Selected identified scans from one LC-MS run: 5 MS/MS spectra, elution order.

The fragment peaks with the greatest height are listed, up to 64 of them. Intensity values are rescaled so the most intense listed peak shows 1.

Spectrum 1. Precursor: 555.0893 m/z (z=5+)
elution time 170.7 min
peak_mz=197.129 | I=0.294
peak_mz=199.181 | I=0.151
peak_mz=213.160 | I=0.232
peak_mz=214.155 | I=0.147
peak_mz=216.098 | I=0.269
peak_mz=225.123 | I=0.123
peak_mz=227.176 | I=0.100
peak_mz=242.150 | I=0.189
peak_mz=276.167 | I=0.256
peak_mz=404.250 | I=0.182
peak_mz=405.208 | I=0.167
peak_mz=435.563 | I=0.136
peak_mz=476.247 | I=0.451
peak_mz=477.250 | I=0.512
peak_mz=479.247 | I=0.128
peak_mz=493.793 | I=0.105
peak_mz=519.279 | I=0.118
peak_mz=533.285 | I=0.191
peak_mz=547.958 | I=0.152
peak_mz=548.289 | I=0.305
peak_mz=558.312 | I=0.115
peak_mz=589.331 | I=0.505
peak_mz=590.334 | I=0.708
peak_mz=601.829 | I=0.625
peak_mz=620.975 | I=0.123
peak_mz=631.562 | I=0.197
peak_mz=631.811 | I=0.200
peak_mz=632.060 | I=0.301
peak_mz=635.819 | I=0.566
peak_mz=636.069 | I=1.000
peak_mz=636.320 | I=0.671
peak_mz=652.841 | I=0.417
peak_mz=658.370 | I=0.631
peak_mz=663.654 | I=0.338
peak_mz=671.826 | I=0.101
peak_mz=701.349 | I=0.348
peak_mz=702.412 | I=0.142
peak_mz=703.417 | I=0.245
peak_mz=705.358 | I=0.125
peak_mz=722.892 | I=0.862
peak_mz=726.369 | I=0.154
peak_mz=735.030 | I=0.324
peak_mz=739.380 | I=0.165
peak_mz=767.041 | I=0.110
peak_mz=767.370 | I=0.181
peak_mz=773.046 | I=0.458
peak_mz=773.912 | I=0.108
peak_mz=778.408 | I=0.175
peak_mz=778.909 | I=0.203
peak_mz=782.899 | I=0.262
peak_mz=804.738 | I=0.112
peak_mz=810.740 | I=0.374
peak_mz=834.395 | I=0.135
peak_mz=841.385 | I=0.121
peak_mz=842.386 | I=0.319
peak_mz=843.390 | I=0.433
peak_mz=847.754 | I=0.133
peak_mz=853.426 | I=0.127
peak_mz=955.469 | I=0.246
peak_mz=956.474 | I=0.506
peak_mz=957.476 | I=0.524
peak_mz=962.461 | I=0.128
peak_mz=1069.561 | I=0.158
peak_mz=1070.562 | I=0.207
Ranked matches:
1) VIQLNTLEDRFVHDKQEWDSAVK selected as M+1 [0.95]
Elemental formula: C123H192N34O39
Explained intensity: 17%
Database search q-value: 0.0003
Annotation:
peak_mz=197.129 | I=0.294 | ion=?
peak_mz=199.181 | I=0.151 | ion=?
peak_mz=213.160 | I=0.232 | ion=b2
peak_mz=214.155 | I=0.147 | ion=?
peak_mz=216.098 | I=0.269 | ion=?
peak_mz=225.123 | I=0.123 | ion=?
peak_mz=227.176 | I=0.100 | ion=?
peak_mz=242.150 | I=0.189 | ion=?
peak_mz=276.167 | I=0.256 | ion=?
peak_mz=404.250 | I=0.182 | ion=y4
peak_mz=405.208 | I=0.167 | ion=?
peak_mz=435.563 | I=0.136 | ion=?
peak_mz=476.247 | I=0.451 | ion=?
peak_mz=477.250 | I=0.512 | ion=?
peak_mz=479.247 | I=0.128 | ion=?
peak_mz=493.793 | I=0.105 | ion=?
peak_mz=519.279 | I=0.118 | ion=y5
peak_mz=533.285 | I=0.191 | ion=?
peak_mz=547.958 | I=0.152 | ion=?
peak_mz=548.289 | I=0.305 | ion=?
peak_mz=558.312 | I=0.115 | ion=?
peak_mz=589.331 | I=0.505 | ion=?
peak_mz=590.334 | I=0.708 | ion=?
peak_mz=601.829 | I=0.625 | ion=?
peak_mz=620.975 | I=0.123 | ion=?
peak_mz=631.562 | I=0.197 | ion=?
peak_mz=631.811 | I=0.200 | ion=?
peak_mz=632.060 | I=0.301 | ion=?
peak_mz=635.819 | I=0.566 | ion=?
peak_mz=636.069 | I=1.000 | ion=?
peak_mz=636.320 | I=0.671 | ion=?
peak_mz=652.841 | I=0.417 | ion=?
peak_mz=658.370 | I=0.631 | ion=?
peak_mz=663.654 | I=0.338 | ion=y16^3+
peak_mz=671.826 | I=0.101 | ion=y11^2+
peak_mz=701.349 | I=0.348 | ion=y17^3+
peak_mz=702.412 | I=0.142 | ion=?
peak_mz=703.417 | I=0.245 | ion=?
peak_mz=705.358 | I=0.125 | ion=y6
peak_mz=722.892 | I=0.862 | ion=?
peak_mz=726.369 | I=0.154 | ion=?
peak_mz=735.030 | I=0.324 | ion=y18^3+
peak_mz=739.380 | I=0.165 | ion=?
peak_mz=767.041 | I=0.110 | ion=?
peak_mz=767.370 | I=0.181 | ion=?
peak_mz=773.046 | I=0.458 | ion=y19^3+
peak_mz=773.912 | I=0.108 | ion=?
peak_mz=778.408 | I=0.175 | ion=?
peak_mz=778.909 | I=0.203 | ion=?
peak_mz=782.899 | I=0.262 | ion=?
peak_mz=804.738 | I=0.112 | ion=?
peak_mz=810.740 | I=0.374 | ion=y20^3+
peak_mz=834.395 | I=0.135 | ion=y7
peak_mz=841.385 | I=0.121 | ion=?
peak_mz=842.386 | I=0.319 | ion=?
peak_mz=843.390 | I=0.433 | ion=?
peak_mz=847.754 | I=0.133 | ion=?
peak_mz=853.426 | I=0.127 | ion=y21^3+
peak_mz=955.469 | I=0.246 | ion=?
peak_mz=956.474 | I=0.506 | ion=?
peak_mz=957.476 | I=0.524 | ion=?
peak_mz=962.461 | I=0.128 | ion=y8
peak_mz=1069.561 | I=0.158 | ion=?
peak_mz=1070.562 | I=0.207 | ion=?

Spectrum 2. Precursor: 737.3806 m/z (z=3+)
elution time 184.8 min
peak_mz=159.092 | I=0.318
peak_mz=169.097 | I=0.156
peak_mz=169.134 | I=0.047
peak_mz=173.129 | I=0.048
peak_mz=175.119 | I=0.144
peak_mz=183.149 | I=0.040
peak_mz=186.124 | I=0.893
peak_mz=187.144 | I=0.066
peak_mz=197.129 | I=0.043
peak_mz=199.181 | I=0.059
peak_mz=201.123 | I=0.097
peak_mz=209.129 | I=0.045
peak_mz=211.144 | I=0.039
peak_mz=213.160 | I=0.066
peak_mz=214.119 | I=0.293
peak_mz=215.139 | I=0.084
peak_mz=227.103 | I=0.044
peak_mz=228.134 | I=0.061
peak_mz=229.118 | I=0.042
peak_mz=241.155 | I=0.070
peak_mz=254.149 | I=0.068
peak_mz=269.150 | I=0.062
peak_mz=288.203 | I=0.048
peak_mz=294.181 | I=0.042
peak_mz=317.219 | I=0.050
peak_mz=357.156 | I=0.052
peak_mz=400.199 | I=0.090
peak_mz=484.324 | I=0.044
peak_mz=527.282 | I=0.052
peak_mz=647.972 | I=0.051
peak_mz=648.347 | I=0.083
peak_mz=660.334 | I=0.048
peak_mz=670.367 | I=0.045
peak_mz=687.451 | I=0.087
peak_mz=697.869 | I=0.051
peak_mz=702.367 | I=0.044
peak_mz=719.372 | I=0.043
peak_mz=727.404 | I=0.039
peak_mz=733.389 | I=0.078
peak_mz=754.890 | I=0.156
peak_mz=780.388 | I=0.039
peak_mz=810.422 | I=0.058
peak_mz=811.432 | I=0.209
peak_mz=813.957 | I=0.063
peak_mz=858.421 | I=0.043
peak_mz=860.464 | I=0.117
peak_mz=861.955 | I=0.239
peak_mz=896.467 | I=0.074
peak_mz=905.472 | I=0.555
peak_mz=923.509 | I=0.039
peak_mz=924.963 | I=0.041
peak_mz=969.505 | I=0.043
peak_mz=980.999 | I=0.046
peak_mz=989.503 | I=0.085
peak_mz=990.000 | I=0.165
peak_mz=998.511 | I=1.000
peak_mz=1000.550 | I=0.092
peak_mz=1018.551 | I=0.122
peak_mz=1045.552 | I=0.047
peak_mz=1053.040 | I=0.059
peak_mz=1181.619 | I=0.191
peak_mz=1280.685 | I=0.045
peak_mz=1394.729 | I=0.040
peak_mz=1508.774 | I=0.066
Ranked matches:
1) NVWSTLNNVYSEDRLTGLK selected as M+1 [0.99]
Elemental formula: C97H153N27O32
Explained intensity: 70%
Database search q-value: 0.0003
Annotation:
peak_mz=159.092 | I=0.318 | ion=immonium W
peak_mz=169.097 | I=0.156 | ion=?
peak_mz=169.134 | I=0.047 | ion=?
peak_mz=173.129 | I=0.048 | ion=?
peak_mz=175.119 | I=0.144 | ion=?
peak_mz=183.149 | I=0.040 | ion=?
peak_mz=186.124 | I=0.893 | ion=a2
peak_mz=187.144 | I=0.066 | ion=internal TL-28
peak_mz=197.129 | I=0.043 | ion=internal TL-18
peak_mz=199.181 | I=0.059 | ion=?
peak_mz=201.123 | I=0.097 | ion=y4-17^2+
peak_mz=209.129 | I=0.045 | ion=?
peak_mz=211.144 | I=0.039 | ion=?
peak_mz=213.160 | I=0.066 | ion=?
peak_mz=214.119 | I=0.293 | ion=b2
peak_mz=215.139 | I=0.084 | ion=internal TL
peak_mz=227.103 | I=0.044 | ion=?
peak_mz=228.134 | I=0.061 | ion=internal LN
peak_mz=229.118 | I=0.042 | ion=?
peak_mz=241.155 | I=0.070 | ion=?
peak_mz=254.149 | I=0.068 | ion=?
peak_mz=269.150 | I=0.062 | ion=?
peak_mz=288.203 | I=0.048 | ion=?
peak_mz=294.181 | I=0.042 | ion=?
peak_mz=317.219 | I=0.050 | ion=y3
peak_mz=357.156 | I=0.052 | ion=?
peak_mz=400.199 | I=0.090 | ion=b3
peak_mz=484.324 | I=0.044 | ion=?
peak_mz=527.282 | I=0.052 | ion=?
peak_mz=647.972 | I=0.051 | ion=?
peak_mz=648.347 | I=0.083 | ion=?
peak_mz=660.334 | I=0.048 | ion=?
peak_mz=670.367 | I=0.045 | ion=?
peak_mz=687.451 | I=0.087 | ion=y6
peak_mz=697.869 | I=0.051 | ion=y12^2+
peak_mz=702.367 | I=0.044 | ion=?
peak_mz=719.372 | I=0.043 | ion=?
peak_mz=727.404 | I=0.039 | ion=?
peak_mz=733.389 | I=0.078 | ion=?
peak_mz=754.890 | I=0.156 | ion=y13^2+
peak_mz=780.388 | I=0.039 | ion=?
peak_mz=810.422 | I=0.058 | ion=?
peak_mz=811.432 | I=0.209 | ion=y14^2+
peak_mz=813.957 | I=0.063 | ion=?
peak_mz=858.421 | I=0.043 | ion=?
peak_mz=860.464 | I=0.117 | ion=?
peak_mz=861.955 | I=0.239 | ion=y15^2+
peak_mz=896.467 | I=0.074 | ion=y16-18^2+
peak_mz=905.472 | I=0.555 | ion=y16^2+
peak_mz=923.509 | I=0.039 | ion=?
peak_mz=924.963 | I=0.041 | ion=?
peak_mz=969.505 | I=0.043 | ion=?
peak_mz=980.999 | I=0.046 | ion=?
peak_mz=989.503 | I=0.085 | ion=y17-18^2+
peak_mz=990.000 | I=0.165 | ion=y17-17^2+
peak_mz=998.511 | I=1.000 | ion=y17^2+
peak_mz=1000.550 | I=0.092 | ion=y9-18
peak_mz=1018.551 | I=0.122 | ion=y9
peak_mz=1045.552 | I=0.047 | ion=?
peak_mz=1053.040 | I=0.059 | ion=?
peak_mz=1181.619 | I=0.191 | ion=y10
peak_mz=1280.685 | I=0.045 | ion=y11
peak_mz=1394.729 | I=0.040 | ion=y12
peak_mz=1508.774 | I=0.066 | ion=y13

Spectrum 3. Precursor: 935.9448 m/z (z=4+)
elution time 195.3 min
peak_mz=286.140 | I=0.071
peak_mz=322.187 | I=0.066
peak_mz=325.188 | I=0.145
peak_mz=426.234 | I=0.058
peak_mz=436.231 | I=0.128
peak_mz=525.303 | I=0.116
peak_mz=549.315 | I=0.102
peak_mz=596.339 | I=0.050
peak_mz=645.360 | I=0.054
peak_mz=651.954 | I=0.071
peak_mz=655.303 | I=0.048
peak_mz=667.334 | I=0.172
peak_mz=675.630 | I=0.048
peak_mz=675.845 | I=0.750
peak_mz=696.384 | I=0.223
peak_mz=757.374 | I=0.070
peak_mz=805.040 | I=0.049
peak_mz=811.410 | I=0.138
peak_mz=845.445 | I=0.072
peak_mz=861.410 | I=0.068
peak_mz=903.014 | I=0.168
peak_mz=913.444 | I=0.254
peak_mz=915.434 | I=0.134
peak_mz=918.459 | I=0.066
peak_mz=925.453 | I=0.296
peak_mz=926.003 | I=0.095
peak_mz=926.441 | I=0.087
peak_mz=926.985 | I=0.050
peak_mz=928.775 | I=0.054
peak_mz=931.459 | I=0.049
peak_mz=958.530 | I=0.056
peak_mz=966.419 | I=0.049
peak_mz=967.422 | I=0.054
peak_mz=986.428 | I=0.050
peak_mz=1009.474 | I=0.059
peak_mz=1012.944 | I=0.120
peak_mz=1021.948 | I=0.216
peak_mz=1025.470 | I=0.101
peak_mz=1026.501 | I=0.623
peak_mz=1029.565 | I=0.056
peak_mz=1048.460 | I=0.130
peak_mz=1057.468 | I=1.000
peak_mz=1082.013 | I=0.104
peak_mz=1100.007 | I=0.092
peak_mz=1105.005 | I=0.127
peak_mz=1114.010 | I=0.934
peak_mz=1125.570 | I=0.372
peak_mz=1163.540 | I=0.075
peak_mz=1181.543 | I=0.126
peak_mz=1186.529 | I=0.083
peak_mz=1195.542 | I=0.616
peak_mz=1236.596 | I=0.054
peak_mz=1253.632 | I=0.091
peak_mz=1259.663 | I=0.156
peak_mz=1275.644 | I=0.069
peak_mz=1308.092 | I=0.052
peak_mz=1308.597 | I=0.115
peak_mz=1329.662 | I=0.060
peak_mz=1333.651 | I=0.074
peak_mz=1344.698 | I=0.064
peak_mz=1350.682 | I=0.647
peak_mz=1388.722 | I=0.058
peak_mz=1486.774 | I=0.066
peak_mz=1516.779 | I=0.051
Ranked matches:
1) ELQESHTC(nem)VTNRDVM(ox)SAALYPQVTNDFLNFR selected as M+1 [0.85]
Elemental formula: C161H247N45O54S2
Explained intensity: 73%
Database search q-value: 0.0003
Annotation:
peak_mz=286.140 | I=0.071 | ion=?
peak_mz=322.187 | I=0.066 | ion=y2
peak_mz=325.188 | I=0.145 | ion=internal PQV
peak_mz=426.234 | I=0.058 | ion=internal PQVT
peak_mz=436.231 | I=0.128 | ion=y3
peak_mz=525.303 | I=0.116 | ion=?
peak_mz=549.315 | I=0.102 | ion=y4
peak_mz=596.339 | I=0.050 | ion=?
peak_mz=645.360 | I=0.054 | ion=?
peak_mz=651.954 | I=0.071 | ion=?
peak_mz=655.303 | I=0.048 | ion=internal PQVTND
peak_mz=667.334 | I=0.172 | ion=y11-17^2+
peak_mz=675.630 | I=0.048 | ion=?
peak_mz=675.845 | I=0.750 | ion=y11^2+
peak_mz=696.384 | I=0.223 | ion=y5
peak_mz=757.374 | I=0.070 | ion=y12^2+
peak_mz=805.040 | I=0.049 | ion=?
peak_mz=811.410 | I=0.138 | ion=y6
peak_mz=845.445 | I=0.072 | ion=?
peak_mz=861.410 | I=0.068 | ion=?
peak_mz=903.014 | I=0.168 | ion=?
peak_mz=913.444 | I=0.254 | ion=?
peak_mz=915.434 | I=0.134 | ion=?
peak_mz=918.459 | I=0.066 | ion=?
peak_mz=925.453 | I=0.296 | ion=y7
peak_mz=926.003 | I=0.095 | ion=?
peak_mz=926.441 | I=0.087 | ion=?
peak_mz=926.985 | I=0.050 | ion=?
peak_mz=928.775 | I=0.054 | ion=?
peak_mz=931.459 | I=0.049 | ion=?
peak_mz=958.530 | I=0.056 | ion=?
peak_mz=966.419 | I=0.049 | ion=?
peak_mz=967.422 | I=0.054 | ion=?
peak_mz=986.428 | I=0.050 | ion=b16^2+
peak_mz=1009.474 | I=0.059 | ion=y8-17
peak_mz=1012.944 | I=0.120 | ion=b17-18^2+
peak_mz=1021.948 | I=0.216 | ion=b17^2+
peak_mz=1025.470 | I=0.101 | ion=?
peak_mz=1026.501 | I=0.623 | ion=y8
peak_mz=1029.565 | I=0.056 | ion=?
peak_mz=1048.460 | I=0.130 | ion=b18-18^2+
peak_mz=1057.468 | I=1.000 | ion=b18^2+
peak_mz=1082.013 | I=0.104 | ion=?
peak_mz=1100.007 | I=0.092 | ion=?
peak_mz=1105.005 | I=0.127 | ion=b19-18^2+
peak_mz=1114.010 | I=0.934 | ion=b19^2+
peak_mz=1125.570 | I=0.372 | ion=y9
peak_mz=1163.540 | I=0.075 | ion=?
peak_mz=1181.543 | I=0.126 | ion=?
peak_mz=1186.529 | I=0.083 | ion=b20-18^2+
peak_mz=1195.542 | I=0.616 | ion=b20^2+
peak_mz=1236.596 | I=0.054 | ion=y10-17
peak_mz=1253.632 | I=0.091 | ion=y10
peak_mz=1259.663 | I=0.156 | ion=?
peak_mz=1275.644 | I=0.069 | ion=?
peak_mz=1308.092 | I=0.052 | ion=b22^2+
peak_mz=1308.597 | I=0.115 | ion=b22^2+ iso1
peak_mz=1329.662 | I=0.060 | ion=?
peak_mz=1333.651 | I=0.074 | ion=y11-17
peak_mz=1344.698 | I=0.064 | ion=?
peak_mz=1350.682 | I=0.647 | ion=y11
peak_mz=1388.722 | I=0.058 | ion=?
peak_mz=1486.774 | I=0.066 | ion=?
peak_mz=1516.779 | I=0.051 | ion=?

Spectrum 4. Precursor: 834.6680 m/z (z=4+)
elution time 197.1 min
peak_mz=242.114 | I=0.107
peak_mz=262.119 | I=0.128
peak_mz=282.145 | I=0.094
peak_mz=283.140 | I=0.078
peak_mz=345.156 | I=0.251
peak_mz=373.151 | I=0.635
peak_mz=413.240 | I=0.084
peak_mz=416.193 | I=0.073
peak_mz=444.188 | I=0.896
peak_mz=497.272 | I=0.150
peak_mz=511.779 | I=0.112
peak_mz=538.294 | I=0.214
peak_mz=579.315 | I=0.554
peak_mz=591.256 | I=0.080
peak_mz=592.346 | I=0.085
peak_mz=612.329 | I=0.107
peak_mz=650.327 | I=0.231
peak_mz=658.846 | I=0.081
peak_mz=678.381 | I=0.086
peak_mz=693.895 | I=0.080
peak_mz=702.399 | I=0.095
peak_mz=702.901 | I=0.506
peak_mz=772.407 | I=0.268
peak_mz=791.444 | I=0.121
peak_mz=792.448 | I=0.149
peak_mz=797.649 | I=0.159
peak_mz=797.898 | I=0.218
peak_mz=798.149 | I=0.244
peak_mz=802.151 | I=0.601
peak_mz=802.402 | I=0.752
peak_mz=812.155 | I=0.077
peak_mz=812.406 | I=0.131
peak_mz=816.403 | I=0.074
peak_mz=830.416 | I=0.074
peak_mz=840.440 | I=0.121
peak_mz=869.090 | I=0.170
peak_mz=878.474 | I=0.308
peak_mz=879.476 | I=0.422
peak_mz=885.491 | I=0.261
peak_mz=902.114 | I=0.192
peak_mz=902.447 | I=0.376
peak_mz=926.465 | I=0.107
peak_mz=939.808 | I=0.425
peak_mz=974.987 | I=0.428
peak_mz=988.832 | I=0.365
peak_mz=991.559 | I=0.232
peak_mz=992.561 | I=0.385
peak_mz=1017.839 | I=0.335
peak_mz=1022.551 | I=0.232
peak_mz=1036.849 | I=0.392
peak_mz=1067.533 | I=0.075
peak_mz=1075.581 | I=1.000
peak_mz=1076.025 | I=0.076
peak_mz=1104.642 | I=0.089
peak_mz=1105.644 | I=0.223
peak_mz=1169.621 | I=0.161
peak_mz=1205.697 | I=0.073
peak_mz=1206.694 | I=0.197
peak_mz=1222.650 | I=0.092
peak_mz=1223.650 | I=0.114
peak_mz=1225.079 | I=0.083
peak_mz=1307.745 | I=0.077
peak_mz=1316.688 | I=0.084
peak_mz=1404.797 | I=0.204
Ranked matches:
1) AGPGSFLVRPSDNSPGDYSLFFHINNQIQR selected as M+2 [0.95]
Elemental formula: C149H221N43O45
Explained intensity: 41%
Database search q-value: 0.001
Annotation:
peak_mz=242.114 | I=0.107 | ion=internal PGS
peak_mz=262.119 | I=0.128 | ion=?
peak_mz=282.145 | I=0.094 | ion=?
peak_mz=283.140 | I=0.078 | ion=b4
peak_mz=345.156 | I=0.251 | ion=?
peak_mz=373.151 | I=0.635 | ion=?
peak_mz=413.240 | I=0.084 | ion=?
peak_mz=416.193 | I=0.073 | ion=?
peak_mz=444.188 | I=0.896 | ion=?
peak_mz=497.272 | I=0.150 | ion=?
peak_mz=511.779 | I=0.112 | ion=y8^2+
peak_mz=538.294 | I=0.214 | ion=?
peak_mz=579.315 | I=0.554 | ion=?
peak_mz=591.256 | I=0.080 | ion=?
peak_mz=592.346 | I=0.085 | ion=?
peak_mz=612.329 | I=0.107 | ion=?
peak_mz=650.327 | I=0.231 | ion=y16^3+
peak_mz=658.846 | I=0.081 | ion=y10^2+
peak_mz=678.381 | I=0.086 | ion=?
peak_mz=693.895 | I=0.080 | ion=?
peak_mz=702.399 | I=0.095 | ion=?
peak_mz=702.901 | I=0.506 | ion=?
peak_mz=772.407 | I=0.268 | ion=y6
peak_mz=791.444 | I=0.121 | ion=?
peak_mz=792.448 | I=0.149 | ion=?
peak_mz=797.649 | I=0.159 | ion=?
peak_mz=797.898 | I=0.218 | ion=?
peak_mz=798.149 | I=0.244 | ion=?
peak_mz=802.151 | I=0.601 | ion=y28^4+
peak_mz=802.402 | I=0.752 | ion=y28^4+ iso1
peak_mz=812.155 | I=0.077 | ion=?
peak_mz=812.406 | I=0.131 | ion=?
peak_mz=816.403 | I=0.074 | ion=y29^4+
peak_mz=830.416 | I=0.074 | ion=?
peak_mz=840.440 | I=0.121 | ion=y13^2+
peak_mz=869.090 | I=0.170 | ion=y22^3+
peak_mz=878.474 | I=0.308 | ion=?
peak_mz=879.476 | I=0.422 | ion=?
peak_mz=885.491 | I=0.261 | ion=b9
peak_mz=902.114 | I=0.192 | ion=y23^3+
peak_mz=902.447 | I=0.376 | ion=y23^3+ iso1
peak_mz=926.465 | I=0.107 | ion=y15^2+
peak_mz=939.808 | I=0.425 | ion=y24^3+
peak_mz=974.987 | I=0.428 | ion=y16^2+
peak_mz=988.832 | I=0.365 | ion=y25^3+
peak_mz=991.559 | I=0.232 | ion=?
peak_mz=992.561 | I=0.385 | ion=?
peak_mz=1017.839 | I=0.335 | ion=y26^3+
peak_mz=1022.551 | I=0.232 | ion=y8
peak_mz=1036.849 | I=0.392 | ion=y27^3+
peak_mz=1067.533 | I=0.075 | ion=?
peak_mz=1075.581 | I=1.000 | ion=?
peak_mz=1076.025 | I=0.076 | ion=?
peak_mz=1104.642 | I=0.089 | ion=?
peak_mz=1105.644 | I=0.223 | ion=?
peak_mz=1169.621 | I=0.161 | ion=y9
peak_mz=1205.697 | I=0.073 | ion=?
peak_mz=1206.694 | I=0.197 | ion=?
peak_mz=1222.650 | I=0.092 | ion=?
peak_mz=1223.650 | I=0.114 | ion=?
peak_mz=1225.079 | I=0.083 | ion=b23^2+
peak_mz=1307.745 | I=0.077 | ion=?
peak_mz=1316.688 | I=0.084 | ion=y10
peak_mz=1404.797 | I=0.204 | ion=?

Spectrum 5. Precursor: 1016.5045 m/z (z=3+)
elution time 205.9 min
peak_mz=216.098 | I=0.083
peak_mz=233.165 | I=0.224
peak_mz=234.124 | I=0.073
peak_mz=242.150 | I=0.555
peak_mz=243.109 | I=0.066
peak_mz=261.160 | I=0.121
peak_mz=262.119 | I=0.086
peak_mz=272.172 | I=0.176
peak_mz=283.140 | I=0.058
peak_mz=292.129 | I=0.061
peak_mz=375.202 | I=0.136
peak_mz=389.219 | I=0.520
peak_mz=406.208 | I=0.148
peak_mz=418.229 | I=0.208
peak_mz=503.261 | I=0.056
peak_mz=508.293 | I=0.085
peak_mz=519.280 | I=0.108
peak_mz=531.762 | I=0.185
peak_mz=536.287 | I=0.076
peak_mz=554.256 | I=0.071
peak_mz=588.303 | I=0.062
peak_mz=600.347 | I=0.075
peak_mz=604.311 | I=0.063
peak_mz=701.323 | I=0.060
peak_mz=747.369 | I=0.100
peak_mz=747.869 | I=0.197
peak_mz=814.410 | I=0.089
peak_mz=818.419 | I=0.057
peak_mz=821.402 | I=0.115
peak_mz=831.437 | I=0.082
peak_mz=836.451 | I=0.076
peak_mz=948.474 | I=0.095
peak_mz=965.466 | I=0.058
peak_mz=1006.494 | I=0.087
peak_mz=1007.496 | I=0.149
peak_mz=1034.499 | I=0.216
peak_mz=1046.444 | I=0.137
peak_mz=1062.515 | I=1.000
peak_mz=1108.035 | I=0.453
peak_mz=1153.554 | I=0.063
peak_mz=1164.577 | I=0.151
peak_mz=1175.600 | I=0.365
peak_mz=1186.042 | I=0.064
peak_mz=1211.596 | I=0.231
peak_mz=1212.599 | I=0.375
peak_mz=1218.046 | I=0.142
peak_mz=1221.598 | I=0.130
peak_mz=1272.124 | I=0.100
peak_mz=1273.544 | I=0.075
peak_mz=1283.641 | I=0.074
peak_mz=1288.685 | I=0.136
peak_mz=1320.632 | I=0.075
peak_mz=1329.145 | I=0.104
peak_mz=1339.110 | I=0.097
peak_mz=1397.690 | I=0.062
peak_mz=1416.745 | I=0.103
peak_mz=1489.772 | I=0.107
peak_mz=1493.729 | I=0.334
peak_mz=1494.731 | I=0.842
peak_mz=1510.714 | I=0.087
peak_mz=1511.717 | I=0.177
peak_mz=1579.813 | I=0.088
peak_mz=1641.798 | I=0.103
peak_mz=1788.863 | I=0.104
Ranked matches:
1) FLQNTNIFGDTSQYQILPC(nem)HSQIPR selected as M+2 [0.99]
Elemental formula: C136H205N37O41S
Explained intensity: 58%
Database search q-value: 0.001
Annotation:
peak_mz=216.098 | I=0.083 | ion=internal NT
peak_mz=233.165 | I=0.224 | ion=a2
peak_mz=234.124 | I=0.073 | ion=?
peak_mz=242.150 | I=0.555 | ion=internal LQ
peak_mz=243.109 | I=0.066 | ion=internal QN
peak_mz=261.160 | I=0.121 | ion=b2
peak_mz=262.119 | I=0.086 | ion=?
peak_mz=272.172 | I=0.176 | ion=y2
peak_mz=283.140 | I=0.058 | ion=?
peak_mz=292.129 | I=0.061 | ion=internal QY
peak_mz=375.202 | I=0.136 | ion=internal NIF
peak_mz=389.219 | I=0.520 | ion=b3
peak_mz=406.208 | I=0.148 | ion=?
peak_mz=418.229 | I=0.208 | ion=?
peak_mz=503.261 | I=0.056 | ion=b4
peak_mz=508.293 | I=0.085 | ion=?
peak_mz=519.280 | I=0.108 | ion=?
peak_mz=531.762 | I=0.185 | ion=y8^2+
peak_mz=536.287 | I=0.076 | ion=?
peak_mz=554.256 | I=0.071 | ion=?
peak_mz=588.303 | I=0.062 | ion=y9^2+
peak_mz=600.347 | I=0.075 | ion=y5
peak_mz=604.311 | I=0.063 | ion=b5
peak_mz=701.323 | I=0.060 | ion=b6-17
peak_mz=747.369 | I=0.100 | ion=?
peak_mz=747.869 | I=0.197 | ion=?
peak_mz=814.410 | I=0.089 | ion=b7-17
peak_mz=818.419 | I=0.057 | ion=?
peak_mz=821.402 | I=0.115 | ion=?
peak_mz=831.437 | I=0.082 | ion=b7
peak_mz=836.451 | I=0.076 | ion=?
peak_mz=948.474 | I=0.095 | ion=y15^2+
peak_mz=965.466 | I=0.058 | ion=y7
peak_mz=1006.494 | I=0.087 | ion=?
peak_mz=1007.496 | I=0.149 | ion=?
peak_mz=1034.499 | I=0.216 | ion=y17^2+
peak_mz=1046.444 | I=0.137 | ion=?
peak_mz=1062.515 | I=1.000 | ion=y8
peak_mz=1108.035 | I=0.453 | ion=y18^2+
peak_mz=1153.554 | I=0.063 | ion=?
peak_mz=1164.577 | I=0.151 | ion=y19^2+
peak_mz=1175.600 | I=0.365 | ion=y9
peak_mz=1186.042 | I=0.064 | ion=?
peak_mz=1211.596 | I=0.231 | ion=?
peak_mz=1212.599 | I=0.375 | ion=y20-18^2+
peak_mz=1218.046 | I=0.142 | ion=?
peak_mz=1221.598 | I=0.130 | ion=y20^2+
peak_mz=1272.124 | I=0.100 | ion=y21^2+
peak_mz=1273.544 | I=0.075 | ion=?
peak_mz=1283.641 | I=0.074 | ion=?
peak_mz=1288.685 | I=0.136 | ion=y10
peak_mz=1320.632 | I=0.075 | ion=b12-18
peak_mz=1329.145 | I=0.104 | ion=y22^2+
peak_mz=1339.110 | I=0.097 | ion=?
peak_mz=1397.690 | I=0.062 | ion=?
peak_mz=1416.745 | I=0.103 | ion=y11
peak_mz=1489.772 | I=0.107 | ion=?
peak_mz=1493.729 | I=0.334 | ion=?
peak_mz=1494.731 | I=0.842 | ion=?
peak_mz=1510.714 | I=0.087 | ion=?
peak_mz=1511.717 | I=0.177 | ion=?
peak_mz=1579.813 | I=0.088 | ion=y12
peak_mz=1641.798 | I=0.103 | ion=?
peak_mz=1788.863 | I=0.104 | ion=?

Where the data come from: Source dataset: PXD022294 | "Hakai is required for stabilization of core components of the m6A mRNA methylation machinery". Organism(s): Drosophila melanogaster. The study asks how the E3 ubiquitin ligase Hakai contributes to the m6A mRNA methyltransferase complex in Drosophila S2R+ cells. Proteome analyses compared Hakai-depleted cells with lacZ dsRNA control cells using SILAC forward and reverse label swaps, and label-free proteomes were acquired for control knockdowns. Recorded for this sample: strain: S2R+; material: cells; genotype: control knockdown (lacZ dsRNA). Protease: trypsin. Fragmentation: HCD; instrument: Q Exactive Plus.